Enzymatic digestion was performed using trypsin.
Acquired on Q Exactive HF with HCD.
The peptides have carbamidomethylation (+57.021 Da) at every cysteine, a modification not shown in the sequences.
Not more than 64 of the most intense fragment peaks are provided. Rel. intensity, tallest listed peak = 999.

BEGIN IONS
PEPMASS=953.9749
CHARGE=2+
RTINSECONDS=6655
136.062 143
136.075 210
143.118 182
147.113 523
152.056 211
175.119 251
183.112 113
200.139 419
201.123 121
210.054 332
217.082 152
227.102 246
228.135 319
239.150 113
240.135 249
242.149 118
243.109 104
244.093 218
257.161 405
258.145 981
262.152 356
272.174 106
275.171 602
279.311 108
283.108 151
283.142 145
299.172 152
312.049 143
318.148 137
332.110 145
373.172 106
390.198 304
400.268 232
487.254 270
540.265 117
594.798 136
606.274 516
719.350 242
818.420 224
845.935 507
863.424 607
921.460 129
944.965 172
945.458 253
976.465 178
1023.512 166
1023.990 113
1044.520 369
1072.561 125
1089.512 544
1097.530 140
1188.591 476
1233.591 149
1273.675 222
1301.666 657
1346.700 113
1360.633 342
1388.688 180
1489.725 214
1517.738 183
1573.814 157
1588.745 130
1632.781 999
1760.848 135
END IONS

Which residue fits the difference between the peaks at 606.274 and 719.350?
The spacing of 113.076 matches leucine or isoleucine (L/I), whose residue mass is 113.084.

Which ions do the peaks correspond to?
y1 +K 147.113, y2 +Q 275.171, y3 +D 390.198, y5 +SE 606.274, y6 +L 719.350, y7 +V 818.420, y9 +PE 1044.520, y14++ 845.935, b2 +TD 217.082, b7 863.424, b9 +PE 1089.512, b10 +V 1188.591, b10++ 594.798, b11 +L 1301.666, b12 +S 1388.688, b13 +E 1517.738, b14 +D 1632.781, b15 +Q 1760.848, y2-H2O 257.161, y2-NH3 258.145, y3-NH3 373.172, a11 1273.675, p-H2O++ 944.965, p-NH3++ 945.458, internal LS-H2O 183.112, internal LS 201.123, internal EP 227.102, internal DQ 244.093, internal SED 332.110

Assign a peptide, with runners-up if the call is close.
- TDLTRFEPEVLSEDQK 0.99

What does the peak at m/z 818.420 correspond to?
The peak at m/z 818.420 comes from y7, that is, the last 7 residues (VLSEDQK), charge 1+.

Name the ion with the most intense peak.
m/z 1632.781 is assigned as b14, that is, the first 14 residues (TDLTRFEPEVLSED), charge 1+.

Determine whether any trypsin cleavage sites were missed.
1, namely after R5.

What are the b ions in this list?
b2, b7, b9, b10, b11, b12, b13, b14 and b15.